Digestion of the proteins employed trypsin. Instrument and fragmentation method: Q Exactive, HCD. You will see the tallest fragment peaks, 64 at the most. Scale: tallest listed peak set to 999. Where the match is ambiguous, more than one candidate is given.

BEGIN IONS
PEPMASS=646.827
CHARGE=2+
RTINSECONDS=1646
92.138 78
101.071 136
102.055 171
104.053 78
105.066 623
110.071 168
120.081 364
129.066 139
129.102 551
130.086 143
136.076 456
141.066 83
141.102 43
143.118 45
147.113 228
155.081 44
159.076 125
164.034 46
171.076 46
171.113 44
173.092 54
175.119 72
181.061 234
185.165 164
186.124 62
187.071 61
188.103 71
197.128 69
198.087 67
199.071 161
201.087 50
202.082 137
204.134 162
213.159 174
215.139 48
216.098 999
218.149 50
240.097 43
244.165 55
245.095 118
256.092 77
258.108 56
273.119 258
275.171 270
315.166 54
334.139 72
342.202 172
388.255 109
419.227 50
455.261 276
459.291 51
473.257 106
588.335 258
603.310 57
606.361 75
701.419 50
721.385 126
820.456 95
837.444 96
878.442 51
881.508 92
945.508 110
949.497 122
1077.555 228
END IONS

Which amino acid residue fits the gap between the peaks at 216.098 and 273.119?
Observed difference: 57.021. Matching residue: glycine (G). Residue mass: 57.021.

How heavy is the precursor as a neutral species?
1291.639 Da, found by subtracting 1.00728 from the m/z and multiplying the difference by 2.

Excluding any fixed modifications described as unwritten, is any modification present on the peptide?
None.

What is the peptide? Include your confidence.
SQGAEVDFAIAGK
Match confidence: 99%
Other candidates: -

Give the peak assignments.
{"imm. Q": 101.07, "imm. E": 102.06, "imm. F": 120.08, "y1-H2O+": 129.10, "y1-NH3+": 130.09, "y1+": 147.11, "y2-H2O+": 186.12, "a2+": 188.10, "b2-H2O+": 198.09, "b2-NH3+": 199.07, "y2+": 204.13, "b2+": 216.10, "int GAE-H2O": 240.10, "b3-NH3+": 256.09, "int GAE": 258.11, "b3+": 273.12, "y3+": 275.17, "int DFA": 334.14, "y4+": 388.26, "y5+": 459.29, "y12++": 603.31, "y6+": 606.36, "y7+": 721.39, "y8+": 820.46, "y9+": 949.50, "y11+": 1077.56}